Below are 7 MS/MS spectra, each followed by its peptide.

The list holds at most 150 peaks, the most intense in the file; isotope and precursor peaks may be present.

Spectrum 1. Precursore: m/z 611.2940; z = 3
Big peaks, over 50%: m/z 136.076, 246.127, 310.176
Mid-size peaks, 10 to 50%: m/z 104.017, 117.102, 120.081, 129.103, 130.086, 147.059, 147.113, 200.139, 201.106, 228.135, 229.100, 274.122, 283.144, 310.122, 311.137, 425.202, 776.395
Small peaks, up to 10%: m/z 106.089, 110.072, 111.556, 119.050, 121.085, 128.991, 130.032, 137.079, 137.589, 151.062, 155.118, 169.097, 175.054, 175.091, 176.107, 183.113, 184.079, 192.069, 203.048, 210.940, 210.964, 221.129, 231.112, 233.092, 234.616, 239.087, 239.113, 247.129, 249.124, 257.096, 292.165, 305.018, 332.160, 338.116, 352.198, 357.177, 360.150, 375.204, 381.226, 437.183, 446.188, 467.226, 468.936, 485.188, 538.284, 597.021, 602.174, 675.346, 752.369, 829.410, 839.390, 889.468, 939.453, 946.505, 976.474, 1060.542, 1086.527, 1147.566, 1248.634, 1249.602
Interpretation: VC[+71.0371]YFTSNGITHIDYK [fairly confident]
Neutral mass: 1830.860 Da
Assigned peaks:
147.113  y1 +K
310.176  y2 +Y
425.202  y3 +D
538.284  y4 +I
675.346  y5 +H
776.395  y6 +T
889.468  y7 +I
946.505  y8 +G
1060.542  y9 +N
1147.566  y10 +S
1248.634  y11 +T
274.122  b2 +VC[+71.0371]
437.183  b3 +Y
129.103  y1-H2O
130.086  y1-NH3
292.165  y2-H2O
246.127  a2
221.129  int(FT-CO)
231.112  int(FT-H2O)
239.113  int(TH)
249.124  int(FT)
283.144  int(YF-CO)
310.122  int(C[+71.0371]Y-CO)
311.137  int(YF)
338.116  int(C[+71.0371]Y)
352.198  int(ITH)
360.150  int(TSNG)
467.226  int(THID)
485.188  int(C[+71.0371]YF)
110.072  Imm-H
120.081  Imm-F
136.076  Imm-Y
121.085  Imm-F isotope
137.079  Imm-Y isotope
247.129  a2 isotope

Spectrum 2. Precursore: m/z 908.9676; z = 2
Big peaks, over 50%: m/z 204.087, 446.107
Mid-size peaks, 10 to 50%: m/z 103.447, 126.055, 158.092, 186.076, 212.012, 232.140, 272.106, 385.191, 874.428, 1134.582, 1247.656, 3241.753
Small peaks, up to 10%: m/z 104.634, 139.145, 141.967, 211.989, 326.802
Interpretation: NAPC[+71.0371]LIFIDEIDAVGR [fairly confident]
Neutral mass: 1815.921 Da
Assigned peaks:
232.140  y2 +GR
874.428  y8
1134.582  y10 +FI
1247.656  y11 +I
158.092  a2
385.191  int(PC[+71.0371]L)

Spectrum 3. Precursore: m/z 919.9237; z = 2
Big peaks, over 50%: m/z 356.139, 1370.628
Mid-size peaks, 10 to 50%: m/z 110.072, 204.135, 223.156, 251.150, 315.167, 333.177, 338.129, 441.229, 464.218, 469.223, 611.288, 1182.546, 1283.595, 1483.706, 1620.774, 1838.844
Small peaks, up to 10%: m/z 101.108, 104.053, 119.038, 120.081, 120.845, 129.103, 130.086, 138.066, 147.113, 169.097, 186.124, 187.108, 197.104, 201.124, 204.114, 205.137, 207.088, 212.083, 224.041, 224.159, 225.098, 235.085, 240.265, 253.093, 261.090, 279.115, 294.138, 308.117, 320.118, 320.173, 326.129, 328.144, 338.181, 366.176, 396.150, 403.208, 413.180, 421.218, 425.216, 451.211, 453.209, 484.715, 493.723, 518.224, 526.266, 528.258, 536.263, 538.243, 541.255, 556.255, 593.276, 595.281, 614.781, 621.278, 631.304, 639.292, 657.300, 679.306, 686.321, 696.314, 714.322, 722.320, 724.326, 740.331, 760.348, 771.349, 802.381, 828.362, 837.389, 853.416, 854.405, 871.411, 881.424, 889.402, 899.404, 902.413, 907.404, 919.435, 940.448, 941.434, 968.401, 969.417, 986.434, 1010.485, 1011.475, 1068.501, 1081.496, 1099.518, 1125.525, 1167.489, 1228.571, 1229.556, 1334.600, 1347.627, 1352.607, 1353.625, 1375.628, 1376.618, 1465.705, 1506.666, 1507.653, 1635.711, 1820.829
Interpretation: MSHISTGGGASLEFMEGK [confident]
Monoisotopic mass: 1837.8339 Da | Share of listed intensity explained: 90% | Neutral mass: 1837.833 Da
Assigned peaks:
147.113  y1 +K
204.135  y2 +G
333.177  y3 +E
464.218  y4 +M
611.288  y5 +F
740.331  y6 +E
853.416  y7 +L
940.448  y8 +S
1011.475  y9 +A
1068.501  y10 +G
1125.525  y11 +G
1182.546  y12 +G
1283.595  y13 +T
1370.628  y14 +S
1483.706  y15 +I
1620.774  y16 +H
854.405  y17^2 +S
356.139  b3 +MSH
469.223  b4 +I
556.255  b5 +S
657.300  b6 +T
714.322  b7 +G
771.349  b8 +G
828.362  b9 +G
899.404  b10 +A
986.434  b11 +S
493.723  b11^2
1099.518  b12 +L
1228.571  b13 +E
614.781  b13^2
1375.628  b14 +F
1506.666  b15 +M
1635.711  b16 +E
129.103  y1-H2O
130.086  y1-NH3
186.124  y2-H2O
187.108  y2-NH3
315.167  y3-H2O
593.276  y5-H2O
722.320  y6-H2O
1352.607  y14-H2O
1465.705  y15-H2O
802.381  y16-NH3^2
338.129  b3-H2O
451.211  b4-H2O
538.243  b5-H2O
639.292  b6-H2O
696.314  b7-H2O
484.715  b11-H2O^2
1081.496  b12-H2O
541.255  b12-H2O^2
679.306  b14-H2O^2
328.144  a3
441.229  a4
528.258  a5
871.411  a10
1838.844  p
197.104  int(SH-CO)
201.124  int(IS)
207.088  int(SH-H2O)
223.156  int(HI-CO)
225.098  int(SH)
251.150  int(HI)
261.090  int(ME)
279.115  int(FM)
320.173  int(SHI-H2O)
338.181  int(SHI)
425.216  int(SHIS)
101.108  Imm-K
104.053  Imm-M
110.072  Imm-H
120.081  Imm-F
205.137  y2 isotope
224.159  int(HI-CO) isotope

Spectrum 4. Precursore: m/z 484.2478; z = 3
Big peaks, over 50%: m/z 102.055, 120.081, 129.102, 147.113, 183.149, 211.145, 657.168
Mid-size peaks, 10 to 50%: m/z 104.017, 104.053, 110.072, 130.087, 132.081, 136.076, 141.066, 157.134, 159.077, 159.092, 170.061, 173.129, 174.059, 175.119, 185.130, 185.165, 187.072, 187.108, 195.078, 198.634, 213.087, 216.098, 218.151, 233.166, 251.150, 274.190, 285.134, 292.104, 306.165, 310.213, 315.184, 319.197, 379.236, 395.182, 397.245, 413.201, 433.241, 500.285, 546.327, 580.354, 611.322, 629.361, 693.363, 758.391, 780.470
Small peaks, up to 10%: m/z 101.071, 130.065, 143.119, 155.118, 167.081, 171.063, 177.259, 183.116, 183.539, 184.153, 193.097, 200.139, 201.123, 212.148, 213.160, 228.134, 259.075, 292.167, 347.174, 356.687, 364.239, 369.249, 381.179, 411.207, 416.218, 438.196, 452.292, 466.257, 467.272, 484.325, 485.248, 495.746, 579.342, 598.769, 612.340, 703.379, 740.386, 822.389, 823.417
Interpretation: PLVSMTEM[+15.9949]LNTAK [confident]
Monoisotopic mass: 1449.7207 Da | Share of listed intensity explained: 45% | Neutral mass: 1449.722 Da
Assigned peaks:
147.113  y1 +K
218.151  y2 +A
319.197  y3 +T
433.241  y4 +N
546.327  y5 +L
693.363  y6 +M[+15.9949]
381.179  y10^3
211.145  b2 +PL
310.213  b3 +V
397.245  b4 +S
129.102  y1-H2O
130.087  y1-NH3
200.139  y2-H2O
201.123  y2-NH3
416.218  y4-NH3
629.361  y6-CH4SO
379.236  b4-H2O
611.322  b6-H2O
183.149  a2
369.249  a4
102.055  Imm-E
104.053  Imm-M
184.153  a2 isotope
212.148  b2 isotope

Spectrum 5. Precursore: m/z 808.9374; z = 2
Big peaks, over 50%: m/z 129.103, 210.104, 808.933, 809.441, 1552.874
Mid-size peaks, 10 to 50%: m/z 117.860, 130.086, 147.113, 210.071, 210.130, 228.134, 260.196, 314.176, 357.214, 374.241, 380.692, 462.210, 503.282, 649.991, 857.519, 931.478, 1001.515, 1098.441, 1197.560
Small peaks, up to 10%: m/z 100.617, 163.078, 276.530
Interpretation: KGM[+15.9949]EQAVAVAIENLK [confident]
Monoisotopic mass: 1615.8603 Da | Share of listed intensity explained: 42% | Neutral mass: 1615.860 Da
Assigned peaks:
147.113  y1 +K
260.196  y2 +L
374.241  y3 +N
503.282  y4 +E
857.519  y8
462.210  b4
380.692  b7^2 +QAV
1001.515  b10 +AVA
129.103  y1-H2O
130.086  y1-NH3
357.214  y3-NH3

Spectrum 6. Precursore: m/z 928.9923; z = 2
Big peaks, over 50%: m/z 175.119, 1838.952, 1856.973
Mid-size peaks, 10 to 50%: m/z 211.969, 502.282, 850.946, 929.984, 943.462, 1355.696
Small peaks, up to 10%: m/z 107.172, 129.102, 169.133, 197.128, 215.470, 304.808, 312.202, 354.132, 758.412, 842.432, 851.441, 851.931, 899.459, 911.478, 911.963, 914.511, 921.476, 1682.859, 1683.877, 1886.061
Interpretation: RMLQEAVDALIDNGRR [fairly confident]
Monoisotopic mass: 1855.9687 Da | Share of listed intensity explained: 61% | Neutral mass: 1855.970 Da
Assigned peaks:
175.119  y1 +R
502.282  y4 +NGR
914.511  y8
850.946  y15^2
943.462  b8
1355.696  b12
1682.859  b15 +NGR
842.432  y15-NH3^2
1856.973  p
851.441  y15^2 isotope
1683.877  b15 isotope

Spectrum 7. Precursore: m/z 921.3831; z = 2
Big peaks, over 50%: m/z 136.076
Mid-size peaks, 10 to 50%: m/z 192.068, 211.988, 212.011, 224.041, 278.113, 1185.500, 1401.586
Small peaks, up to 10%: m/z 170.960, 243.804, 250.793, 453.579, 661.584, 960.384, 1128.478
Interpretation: GGYYSEGPAAEMEMGHR [fairly confident]
Monoisotopic mass: 1840.7509 Da | Share of listed intensity explained: 63% | Neutral mass: 1840.752 Da
Assigned peaks:
960.384  y8
1128.478  y10 +PA
1185.500  y11 +G
1401.586  y13 +SE
278.113  b3 +GGY
136.076  Imm-Y

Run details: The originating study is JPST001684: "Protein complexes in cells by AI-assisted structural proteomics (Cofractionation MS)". Biological source: Bacillus subtilis subsp. subtilis str. 168. The digesting enzyme was trypsin. For these measurements the instrument was Q Exactive.